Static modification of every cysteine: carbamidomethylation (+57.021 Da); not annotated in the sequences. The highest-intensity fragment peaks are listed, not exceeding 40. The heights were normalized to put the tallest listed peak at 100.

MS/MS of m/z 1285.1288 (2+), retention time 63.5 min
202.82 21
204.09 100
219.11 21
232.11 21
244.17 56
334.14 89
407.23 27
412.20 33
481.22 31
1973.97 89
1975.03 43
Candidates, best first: {"AFDYVPWQSLQSPGDCVVLYPK": "60%"}
Neutral mass: 2568.243 Da
Fragment assignments: 219.11 is b2, 244.17 is y2, 334.14 is b3, 407.23 is y3, 412.20 is internal PWQ, 1973.97 is y17

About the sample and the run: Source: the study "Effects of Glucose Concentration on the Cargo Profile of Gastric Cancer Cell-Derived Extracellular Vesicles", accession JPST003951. Taxonomy: Mus musculus. Conditions of this sample: strain: GAN-KP gastric cancer cells; material: extracellular vesicles from conditioned medium. Protein cleavage by trypsin. Recorded on Q Exactive.